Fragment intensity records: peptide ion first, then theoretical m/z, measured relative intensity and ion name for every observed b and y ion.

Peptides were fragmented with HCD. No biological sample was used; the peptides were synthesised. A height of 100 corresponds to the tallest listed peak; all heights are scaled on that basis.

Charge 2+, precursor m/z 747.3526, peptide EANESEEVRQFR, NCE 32
175.1190 65 y1
201.0870 15 b2
315.1299 19 b3
322.1874 17 y2
417.7327 29 y6²⁺
444.1725 12 b4
450.2459 34 y3
482.2540 5 y7²⁺
525.7700 86 y8²⁺
531.2045 4 b5
590.2913 22 y9²⁺
606.3470 7 y4
647.3127 22 y10²⁺
682.8313 100 y11²⁺
705.4155 24 y5
789.2897 4 b7
834.4581 4 y6
1044.4592 11 b9
1050.5327 7 y8
1172.5178 9 b10
1319.5862 9 b11

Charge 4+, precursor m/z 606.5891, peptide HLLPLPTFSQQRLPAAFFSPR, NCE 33
175.1190 10 y1
231.1472 8 b4²⁺
251.1503 44 b2
272.1717 9 y2
327.1739 5 y5²⁺
336.2156 6 b6²⁺
359.2037 25 y3
364.2343 71 b3
446.7374 5 y8²⁺
461.2871 23 b4
506.2722 43 y4
574.3712 100 b5
581.3300 10 y10²⁺
617.3284 15 y16³⁺
645.3593 27 y11²⁺
653.3406 26 y5
709.3886 27 y12²⁺
709.8988 26 b12²⁺
724.3777 20 y6
752.9046 85 y13²⁺
766.4408 9 b13²⁺
772.4716 13 b7
795.4148 10 y7
826.4388 73 y14²⁺
876.9626 47 y15²⁺
886.0043 9 b16²⁺
892.4676 21 y8
925.4890 36 y16²⁺

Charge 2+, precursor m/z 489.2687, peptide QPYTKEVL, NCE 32
132.1019 100 y1
231.1703 31 y2
374.1872 3 b6²⁺
423.7214 22 b7²⁺
425.2395 6 y7²⁺
488.3079 20 y4
589.3555 24 y5
752.4189 17 y6
846.4356 6 b7
849.4716 4 y7

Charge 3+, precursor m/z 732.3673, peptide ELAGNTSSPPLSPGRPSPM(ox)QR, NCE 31
175.1190 6 y1
243.1339 22 b2
314.1711 3 b3
371.1925 1 b4
485.2354 3 b5
521.2665 13 y9²⁺
564.7826 8 y10²⁺
586.2831 2 b6
621.3246 2 y11²⁺
669.8510 16 y12²⁺
718.3774 100 y13²⁺
731.3505 4 y6
761.8934 48 y14²⁺
805.4094 49 y15²⁺
855.9332 33 y16²⁺
912.9547 13 y17²⁺
941.4655 30 y18²⁺
976.9840 24 y19²⁺

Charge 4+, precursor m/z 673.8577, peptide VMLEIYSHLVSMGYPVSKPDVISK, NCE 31
147.1128 15 y1
231.1162 57 b2
234.1448 22 y2
344.2002 11 b3
347.2289 6 y3
437.2556 8 y8²⁺
446.2973 12 y4
473.2428 10 b4
487.2442 7 b8²⁺
535.3162 100 y10²⁺
616.8479 12 y11²⁺
619.6695 10 y17³⁺
645.3586 23 y12²⁺
658.3770 28 y6
703.0346 16 y19³⁺
710.8788 7 y13²⁺
740.7293 39 y20³⁺
754.3949 20 y14²⁺
783.7435 34 y21³⁺
803.9291 15 y15²⁺
821.4382 58 y22³⁺
860.4711 17 y16²⁺
865.1183 17 y23³⁺
873.5040 38 y8
929.0005 12 y17²⁺
1069.6252 54 y10
1086.5652 9 b9
1110.5903 6 y20²⁺
1231.6536 7 y22²⁺